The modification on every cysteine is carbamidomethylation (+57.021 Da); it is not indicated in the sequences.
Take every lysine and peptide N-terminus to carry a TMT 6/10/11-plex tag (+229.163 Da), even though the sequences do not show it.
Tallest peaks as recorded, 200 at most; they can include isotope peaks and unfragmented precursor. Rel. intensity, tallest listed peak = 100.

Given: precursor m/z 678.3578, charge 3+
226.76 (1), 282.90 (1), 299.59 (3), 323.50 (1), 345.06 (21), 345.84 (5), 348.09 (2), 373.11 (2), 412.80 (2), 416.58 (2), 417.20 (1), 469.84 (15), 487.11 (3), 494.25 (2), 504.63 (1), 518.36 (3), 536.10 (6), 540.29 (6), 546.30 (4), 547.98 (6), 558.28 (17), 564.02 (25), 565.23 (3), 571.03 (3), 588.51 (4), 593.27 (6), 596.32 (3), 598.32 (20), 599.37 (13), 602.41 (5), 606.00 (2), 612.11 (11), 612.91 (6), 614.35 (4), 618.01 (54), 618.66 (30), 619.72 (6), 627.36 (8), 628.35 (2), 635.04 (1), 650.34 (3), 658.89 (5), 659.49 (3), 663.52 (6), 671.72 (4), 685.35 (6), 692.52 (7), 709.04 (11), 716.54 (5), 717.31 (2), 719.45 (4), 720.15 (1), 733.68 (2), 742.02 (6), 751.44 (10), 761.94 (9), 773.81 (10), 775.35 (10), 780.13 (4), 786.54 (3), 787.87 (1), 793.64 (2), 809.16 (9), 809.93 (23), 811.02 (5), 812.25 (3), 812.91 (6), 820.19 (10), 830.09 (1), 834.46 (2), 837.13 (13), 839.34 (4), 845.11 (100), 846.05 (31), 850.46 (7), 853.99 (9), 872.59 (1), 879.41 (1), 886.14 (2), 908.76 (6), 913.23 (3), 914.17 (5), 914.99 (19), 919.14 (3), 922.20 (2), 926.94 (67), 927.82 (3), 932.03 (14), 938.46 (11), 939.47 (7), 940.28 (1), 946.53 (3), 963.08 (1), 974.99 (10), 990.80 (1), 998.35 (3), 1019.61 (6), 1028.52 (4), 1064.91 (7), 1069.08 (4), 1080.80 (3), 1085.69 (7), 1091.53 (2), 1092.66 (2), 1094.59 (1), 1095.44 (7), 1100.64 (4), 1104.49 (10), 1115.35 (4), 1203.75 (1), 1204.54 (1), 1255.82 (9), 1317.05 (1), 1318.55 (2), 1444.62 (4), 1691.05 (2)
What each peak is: y2 at 345.06 | y8 at 998.35 | y9 at 1095.44 | b4 at 598.32 | b7 at 938.46 | b7^2 at 469.84 | b8^2 at 518.36 | b11^2 at 658.89 | b12^2 at 716.54 | b13^2 at 809.93 | b14^2 at 845.11 | b15^2 at 926.94 | b9-H2O^2 or b9-NH3^2 at 558.28 | b7 isotope at 939.47
Sequences that fit:
1. LAALPENPPAIDWAYY: probable, 90%
Mods: only the fixed ones
Theoretical neutral mass: 2032.0509 Da
Error: +0.3 ppm
Explained intensity: 34%
Source protein: ATP synthase peripheral stalk subunit d, mitochondrial (ATP5PD, O75947)
Location: 42-57
Organism: Homo sapiens
Cleavage: one end was not made by the enzyme

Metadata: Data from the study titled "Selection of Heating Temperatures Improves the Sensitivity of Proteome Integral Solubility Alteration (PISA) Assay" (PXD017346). Biological source: Homo sapiens. Recorded for this sample: material: cell line lysate. Proteolysis: trypsin. Fragmentation by CID; spectra measured on Orbitrap Fusion. Fragment m/z values are accurate only to about 0.5.